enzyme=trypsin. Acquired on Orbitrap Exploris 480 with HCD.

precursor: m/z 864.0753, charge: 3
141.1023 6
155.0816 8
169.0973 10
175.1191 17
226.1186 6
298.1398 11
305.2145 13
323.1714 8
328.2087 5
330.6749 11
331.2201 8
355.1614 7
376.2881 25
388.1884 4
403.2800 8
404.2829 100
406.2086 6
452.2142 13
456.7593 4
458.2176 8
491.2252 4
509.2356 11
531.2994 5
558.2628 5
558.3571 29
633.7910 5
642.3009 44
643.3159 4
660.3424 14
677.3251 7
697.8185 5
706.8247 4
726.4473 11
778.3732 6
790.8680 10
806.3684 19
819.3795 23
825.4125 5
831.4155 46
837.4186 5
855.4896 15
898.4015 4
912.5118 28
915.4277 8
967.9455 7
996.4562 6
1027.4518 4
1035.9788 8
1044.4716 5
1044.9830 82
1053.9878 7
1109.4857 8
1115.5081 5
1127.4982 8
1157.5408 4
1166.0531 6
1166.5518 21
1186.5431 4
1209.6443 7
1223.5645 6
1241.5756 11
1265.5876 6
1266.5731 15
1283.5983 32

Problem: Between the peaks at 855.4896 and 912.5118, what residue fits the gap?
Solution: The gap equals 57.0222 and corresponds to glycine (G), which has a residue mass of 57.0215.

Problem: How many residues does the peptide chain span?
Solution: Length: 22 residues.

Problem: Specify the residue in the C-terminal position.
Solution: The residue is arginine (R).

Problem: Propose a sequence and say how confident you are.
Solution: [+304.2071]-VPGPAEGPAEPAAEAS[+79.9663]DEAERR
ID confidence: 99%

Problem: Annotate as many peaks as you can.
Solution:
- 175.1191: y1
- 331.2201: y2
- 531.2994: y4
- 660.3424: y5
- 330.6749: y5++
- 388.1884: y6++
- 404.2829: b1
- 558.3571: b3
- 726.4473: b5
- 855.4896: b6
- 912.5118: b7
- 1209.6443: b10
- 643.3159: y5-NH3
- 915.4277: y8-H3PO4
- 458.2176: y8-H3PO4++
- 1044.4716: y9-H3PO4
- 1115.5081: y10-H3PO4
- 558.2628: y10-H3PO4++
- 1186.5431: y11-H3PO4
- 1283.5983: y12-H3PO4
- 642.3009: y12-H3PO4++
- 706.8247: y13-H3PO4++
- 790.8680: y15-H3PO4++
- 819.3795: y16-H3PO4++
- 967.9455: y19-H3PO4++
- 996.4562: y20-H3PO4++
- 1044.9830: y21-H3PO4++
- 376.2881: a1
- 831.4155: precursor-H3PO4+++
- 141.1023: int PA-CO
- 155.0816: int PG
- 169.0973: int PA
- 226.1186: int GPA
- 298.1398: int PAE
- 323.1714: int PGPA
- 355.1614: int GPAE
- 452.2142: int PGPAE
- 509.2356: int PGPAEG
- 305.2145: tag ion